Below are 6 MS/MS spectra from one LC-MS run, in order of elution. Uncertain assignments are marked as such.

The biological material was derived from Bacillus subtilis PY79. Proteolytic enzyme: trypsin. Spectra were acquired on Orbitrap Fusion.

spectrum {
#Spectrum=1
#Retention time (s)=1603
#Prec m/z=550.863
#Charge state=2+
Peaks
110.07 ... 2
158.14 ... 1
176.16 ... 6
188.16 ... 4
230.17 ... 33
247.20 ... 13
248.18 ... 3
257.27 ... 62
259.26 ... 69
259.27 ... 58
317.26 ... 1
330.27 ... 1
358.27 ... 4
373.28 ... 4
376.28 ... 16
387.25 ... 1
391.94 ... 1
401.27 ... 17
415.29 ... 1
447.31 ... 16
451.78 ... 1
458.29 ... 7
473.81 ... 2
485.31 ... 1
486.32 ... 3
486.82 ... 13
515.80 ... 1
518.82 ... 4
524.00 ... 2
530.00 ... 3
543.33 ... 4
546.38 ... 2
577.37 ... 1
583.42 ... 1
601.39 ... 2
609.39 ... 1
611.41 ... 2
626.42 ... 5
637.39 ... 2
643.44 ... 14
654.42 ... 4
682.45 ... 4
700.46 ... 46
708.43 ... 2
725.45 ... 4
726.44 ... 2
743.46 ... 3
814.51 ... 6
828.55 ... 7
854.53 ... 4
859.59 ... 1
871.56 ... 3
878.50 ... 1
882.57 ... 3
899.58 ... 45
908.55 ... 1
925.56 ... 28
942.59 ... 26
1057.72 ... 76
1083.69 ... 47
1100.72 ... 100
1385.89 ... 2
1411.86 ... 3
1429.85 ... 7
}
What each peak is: -
Sequence: no reliable match
Observed mass: 1099.711 Da

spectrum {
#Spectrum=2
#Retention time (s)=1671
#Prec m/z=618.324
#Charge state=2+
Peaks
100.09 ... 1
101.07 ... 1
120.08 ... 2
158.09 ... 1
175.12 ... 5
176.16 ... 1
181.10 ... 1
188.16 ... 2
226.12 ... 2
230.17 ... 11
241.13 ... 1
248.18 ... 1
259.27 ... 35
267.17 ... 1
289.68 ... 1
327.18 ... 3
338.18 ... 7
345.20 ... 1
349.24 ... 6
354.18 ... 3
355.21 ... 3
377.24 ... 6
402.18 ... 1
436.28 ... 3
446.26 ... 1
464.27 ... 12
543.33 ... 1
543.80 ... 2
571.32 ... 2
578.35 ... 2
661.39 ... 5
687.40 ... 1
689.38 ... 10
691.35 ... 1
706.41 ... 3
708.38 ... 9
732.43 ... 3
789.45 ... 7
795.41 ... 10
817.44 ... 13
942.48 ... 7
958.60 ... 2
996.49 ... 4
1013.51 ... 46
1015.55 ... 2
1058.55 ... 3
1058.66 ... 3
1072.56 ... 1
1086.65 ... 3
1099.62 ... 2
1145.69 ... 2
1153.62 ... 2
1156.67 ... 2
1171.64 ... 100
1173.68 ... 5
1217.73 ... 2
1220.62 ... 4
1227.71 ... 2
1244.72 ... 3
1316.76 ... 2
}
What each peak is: y1 +R at 175.12, b1 +[TMT6plex]-F at 377.24, b2 +S at 464.27, b4 +PQ at 689.38, b5 +Q at 817.44, y1-NH3 at 158.09, y3-CH4SO at 355.21, y3-NH3 at 402.18, y6-CH4SO at 708.38, y7-CH4SO at 795.41, b2-H2O at 446.26, a1 at 349.24, a2 at 436.28, a4 at 661.39, a5 at 789.45, imm(Q) at 101.07, imm(F) at 120.08, tag ion at 230.17
Sequence: [TMT6plex]-FSPQQPM[Oxidation]R (85%)
Theoretical neutral mass: 1234.6331 Da
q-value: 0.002
Observed mass: 1234.633 Da
Stretches of unproven order: P3-Q4, P6-M7

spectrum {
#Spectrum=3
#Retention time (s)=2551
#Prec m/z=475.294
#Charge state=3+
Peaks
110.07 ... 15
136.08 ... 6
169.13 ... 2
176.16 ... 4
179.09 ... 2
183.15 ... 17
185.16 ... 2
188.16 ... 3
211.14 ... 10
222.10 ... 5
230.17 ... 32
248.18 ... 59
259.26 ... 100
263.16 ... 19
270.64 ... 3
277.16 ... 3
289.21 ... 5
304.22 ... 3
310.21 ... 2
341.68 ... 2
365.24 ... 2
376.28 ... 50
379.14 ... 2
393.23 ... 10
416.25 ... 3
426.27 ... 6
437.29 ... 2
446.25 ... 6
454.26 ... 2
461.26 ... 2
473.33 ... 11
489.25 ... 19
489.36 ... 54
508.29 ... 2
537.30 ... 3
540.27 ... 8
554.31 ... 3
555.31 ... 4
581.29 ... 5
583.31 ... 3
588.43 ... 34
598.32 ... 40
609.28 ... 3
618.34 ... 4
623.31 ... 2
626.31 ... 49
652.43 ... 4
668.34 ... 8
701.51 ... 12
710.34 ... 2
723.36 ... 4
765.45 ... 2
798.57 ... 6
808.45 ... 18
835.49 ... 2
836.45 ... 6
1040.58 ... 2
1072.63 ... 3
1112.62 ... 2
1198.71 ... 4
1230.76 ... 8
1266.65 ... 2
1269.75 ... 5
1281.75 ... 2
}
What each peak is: y1 +K[TMT6plex] at 376.28, y2 +I at 489.36, y3 +V at 588.43, y4 +L at 701.51, b4 at 723.36, b5 +L at 836.45, tag ion at 230.17
Sequence: [TMT6plex]-MFQSLVIK[TMT6plex] (60%)
Observed mass: 1422.860 Da

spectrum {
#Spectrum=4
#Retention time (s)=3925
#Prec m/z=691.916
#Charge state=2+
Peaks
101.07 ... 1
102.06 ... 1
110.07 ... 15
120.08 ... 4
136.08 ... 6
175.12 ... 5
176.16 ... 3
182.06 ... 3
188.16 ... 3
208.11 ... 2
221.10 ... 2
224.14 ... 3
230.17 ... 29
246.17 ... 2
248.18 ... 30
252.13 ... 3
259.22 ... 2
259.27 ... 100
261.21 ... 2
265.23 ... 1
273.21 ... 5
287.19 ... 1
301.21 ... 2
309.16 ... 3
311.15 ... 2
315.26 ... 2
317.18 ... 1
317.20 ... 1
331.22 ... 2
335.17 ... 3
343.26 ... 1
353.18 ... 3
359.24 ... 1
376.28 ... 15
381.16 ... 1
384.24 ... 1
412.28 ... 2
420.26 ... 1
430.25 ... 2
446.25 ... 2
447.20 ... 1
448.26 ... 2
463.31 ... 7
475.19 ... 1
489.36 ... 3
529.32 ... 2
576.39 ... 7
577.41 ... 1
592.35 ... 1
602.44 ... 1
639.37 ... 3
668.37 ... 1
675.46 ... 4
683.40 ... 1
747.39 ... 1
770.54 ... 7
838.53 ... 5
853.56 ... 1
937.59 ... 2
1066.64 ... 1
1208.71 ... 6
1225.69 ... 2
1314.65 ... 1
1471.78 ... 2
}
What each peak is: -
Sequence: not identified
Observed mass: 1381.817 Da

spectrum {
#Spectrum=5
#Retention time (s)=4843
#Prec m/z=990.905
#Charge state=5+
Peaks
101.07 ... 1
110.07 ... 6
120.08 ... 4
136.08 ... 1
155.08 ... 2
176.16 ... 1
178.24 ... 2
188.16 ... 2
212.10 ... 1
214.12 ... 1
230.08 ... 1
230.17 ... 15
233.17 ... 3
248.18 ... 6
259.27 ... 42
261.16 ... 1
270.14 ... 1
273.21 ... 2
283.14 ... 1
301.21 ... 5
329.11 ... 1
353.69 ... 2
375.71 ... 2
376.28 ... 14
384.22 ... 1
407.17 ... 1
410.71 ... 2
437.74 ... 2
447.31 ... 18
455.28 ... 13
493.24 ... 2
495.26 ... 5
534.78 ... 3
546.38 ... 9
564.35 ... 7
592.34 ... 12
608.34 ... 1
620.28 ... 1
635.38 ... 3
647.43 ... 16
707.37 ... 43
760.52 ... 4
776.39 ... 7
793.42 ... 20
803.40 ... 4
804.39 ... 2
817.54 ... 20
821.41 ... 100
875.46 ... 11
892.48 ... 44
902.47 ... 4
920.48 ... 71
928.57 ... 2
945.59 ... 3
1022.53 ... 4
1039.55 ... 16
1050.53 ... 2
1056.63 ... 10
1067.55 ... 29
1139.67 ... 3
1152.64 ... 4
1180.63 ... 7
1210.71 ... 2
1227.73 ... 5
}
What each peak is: -
Sequence: not identified
Observed mass: 4949.489 Da

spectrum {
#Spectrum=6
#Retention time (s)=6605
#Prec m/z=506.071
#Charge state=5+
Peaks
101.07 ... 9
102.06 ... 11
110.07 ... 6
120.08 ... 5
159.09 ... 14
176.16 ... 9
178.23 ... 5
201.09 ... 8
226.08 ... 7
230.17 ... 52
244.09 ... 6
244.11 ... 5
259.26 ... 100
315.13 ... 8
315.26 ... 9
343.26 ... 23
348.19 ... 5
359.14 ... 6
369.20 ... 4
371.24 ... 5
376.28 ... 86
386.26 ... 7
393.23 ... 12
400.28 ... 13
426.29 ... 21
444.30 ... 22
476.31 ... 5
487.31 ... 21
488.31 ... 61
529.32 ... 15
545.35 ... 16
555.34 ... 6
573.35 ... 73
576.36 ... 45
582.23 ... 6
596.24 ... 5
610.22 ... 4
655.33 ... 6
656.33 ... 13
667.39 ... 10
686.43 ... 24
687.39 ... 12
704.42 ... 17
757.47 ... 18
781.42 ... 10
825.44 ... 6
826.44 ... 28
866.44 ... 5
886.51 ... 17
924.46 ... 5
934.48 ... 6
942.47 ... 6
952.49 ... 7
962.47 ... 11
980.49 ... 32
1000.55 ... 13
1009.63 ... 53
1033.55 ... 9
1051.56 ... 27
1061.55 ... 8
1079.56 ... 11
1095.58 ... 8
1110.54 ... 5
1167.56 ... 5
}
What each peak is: -
Sequence: not identified
Observed mass: 2525.319 Da